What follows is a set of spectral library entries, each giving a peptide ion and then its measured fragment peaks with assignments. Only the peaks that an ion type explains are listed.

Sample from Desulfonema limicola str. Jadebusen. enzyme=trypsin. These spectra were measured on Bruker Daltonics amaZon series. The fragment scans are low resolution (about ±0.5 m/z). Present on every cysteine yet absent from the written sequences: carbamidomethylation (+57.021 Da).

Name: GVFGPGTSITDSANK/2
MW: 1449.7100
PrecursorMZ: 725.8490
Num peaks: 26
333.24 14 a_4
361.16 11 b_4
419.36 22 y_4
534.46 8 y_5
545.92 39 y_11 2+
574.43 79 y_12 2+
598.26 40 b_7-H2O
616.43 16 b_7
635.41 28 y_6
639.12 30 y_13-H2O 2+
647.93 80 y_13 2+
717.29 100 parent-H2O 2+
748.60 19 y_7
798.49 20 b_9-H2O
816.43 14 b_9
835.53 29 y_8
917.43 7 b_10
936.54 8 y_9
993.53 19 y_10
1032.46 8 b_11
1090.64 22 y_11
1091.69 18 y_11 isotope
1101.81 8 b_12-H2O
1119.61 5 b_12
1129.55 9 y_12-H2O
1147.71 12 y_12
Assignment confidence: 99%